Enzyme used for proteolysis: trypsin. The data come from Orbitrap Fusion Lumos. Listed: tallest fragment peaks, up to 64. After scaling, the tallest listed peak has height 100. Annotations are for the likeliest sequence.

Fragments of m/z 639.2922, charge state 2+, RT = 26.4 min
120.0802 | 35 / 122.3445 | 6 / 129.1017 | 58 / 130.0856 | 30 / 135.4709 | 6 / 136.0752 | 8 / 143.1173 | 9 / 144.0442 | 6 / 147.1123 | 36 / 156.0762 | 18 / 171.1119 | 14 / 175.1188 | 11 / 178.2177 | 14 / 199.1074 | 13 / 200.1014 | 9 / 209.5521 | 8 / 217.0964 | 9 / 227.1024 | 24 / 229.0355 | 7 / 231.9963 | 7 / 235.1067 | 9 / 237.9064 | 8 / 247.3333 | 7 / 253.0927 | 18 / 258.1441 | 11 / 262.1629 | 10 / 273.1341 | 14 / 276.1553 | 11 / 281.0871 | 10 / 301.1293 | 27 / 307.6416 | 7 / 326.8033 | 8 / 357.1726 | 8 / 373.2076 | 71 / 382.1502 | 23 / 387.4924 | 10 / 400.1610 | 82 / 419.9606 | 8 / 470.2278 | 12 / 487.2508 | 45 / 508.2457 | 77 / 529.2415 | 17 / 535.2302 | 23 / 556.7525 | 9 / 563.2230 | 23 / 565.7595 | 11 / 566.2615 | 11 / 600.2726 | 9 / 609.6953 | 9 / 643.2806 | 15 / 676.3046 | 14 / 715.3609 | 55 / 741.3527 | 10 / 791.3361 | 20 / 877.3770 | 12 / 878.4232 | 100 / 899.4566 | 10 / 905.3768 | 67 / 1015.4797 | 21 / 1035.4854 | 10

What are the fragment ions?
147.1123 (y1) | 276.1553 (y2) | 373.2076 (y3) | 487.2508 (y4) | 715.3609 (y6) | 878.4232 (y7) | 1015.4797 (y8) | 508.2457 (y8^2) | 565.7595 (y9^2) | 400.1610 (b3) | 563.2230 (b4) | 676.3046 (b5) | 791.3361 (b6) | 905.3768 (b7) | 129.1017 (y1-H2O) | 130.0856 (y1-NH3) | 258.1441 (y2-H2O) | 470.2278 (y4-NH3) | 556.7525 (y9-H2O^2) | 382.1502 (b3-H2O) | 235.1067 (a2) | 535.2302 (a4) | 877.3770 (a7) | 199.1074 (int. PE-CO) | 227.1024 (int. PE) | 253.0927 (int. DH) | 273.1341 (int. HY-CO) | 301.1293 (int. HY) | 529.2415 (int. DHYL) | 120.0802 (F immonium) | 136.0752 (Y immonium) | 566.2615 (y9^2 isotope)

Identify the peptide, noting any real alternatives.
* FDHYLDNPEK	firm, 99%

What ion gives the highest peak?
Ion y7 is the peak at m/z 878.4232: the last 7 residues (YLDNPEK), charge 1+.

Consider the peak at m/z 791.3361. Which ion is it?
m/z 791.3361, ion b6, the first 6 residues (FDHYLD), charge 1+.

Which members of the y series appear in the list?
y1, y2, y3, y4, y6, y7, y8 and y9.

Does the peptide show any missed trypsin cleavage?
None present.